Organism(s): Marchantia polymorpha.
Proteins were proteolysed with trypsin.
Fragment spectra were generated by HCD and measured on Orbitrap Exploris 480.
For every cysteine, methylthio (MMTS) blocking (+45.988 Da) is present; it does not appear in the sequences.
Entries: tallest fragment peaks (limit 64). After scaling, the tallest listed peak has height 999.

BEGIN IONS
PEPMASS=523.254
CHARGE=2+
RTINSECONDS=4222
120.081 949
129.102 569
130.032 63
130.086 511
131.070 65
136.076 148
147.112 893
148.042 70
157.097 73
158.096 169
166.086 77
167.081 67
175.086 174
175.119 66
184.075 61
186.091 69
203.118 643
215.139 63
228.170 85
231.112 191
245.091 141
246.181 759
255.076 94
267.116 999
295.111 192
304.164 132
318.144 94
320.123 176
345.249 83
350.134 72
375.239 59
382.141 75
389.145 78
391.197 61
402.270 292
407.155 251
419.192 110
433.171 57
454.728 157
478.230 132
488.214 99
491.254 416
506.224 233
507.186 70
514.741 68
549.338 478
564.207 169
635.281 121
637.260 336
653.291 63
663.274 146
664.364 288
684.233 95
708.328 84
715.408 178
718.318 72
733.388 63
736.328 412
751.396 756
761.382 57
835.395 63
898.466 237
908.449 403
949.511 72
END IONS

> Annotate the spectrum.
y_1 147.112
y_2 246.181
y_3 345.249
y_4 402.270
y_5 549.338
y_6 664.364
y_7 751.396
y_8 898.466
b_2 295.111
b_3 382.141
y_1-18 129.102
y_1-17 130.086
y_2-18 228.170
y_7-18 733.388
b_2-64 231.112
b_3-64 318.144
b_4-64 433.171
b_6-64 637.260
b_7-64 736.328
b_8-64 835.395
a_2 267.116
precursor-64(2+) 491.254
precursor-17(2+) 514.741
internal GV 157.097
internal FGV 304.164
internal DFG 320.123
internal FSD 350.134
internal SDFG 407.155
internal DFGV 419.192
Imm-F 120.081

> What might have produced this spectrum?
M[+15.9949]FSDFGVVK
Match confidence: firm

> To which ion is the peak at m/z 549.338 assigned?
m/z 549.338 = y_5; the last 5 residues (FGVVK), charge 1+.

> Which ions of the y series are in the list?
y1, y2, y3, y4, y5, y6, y7 and y8.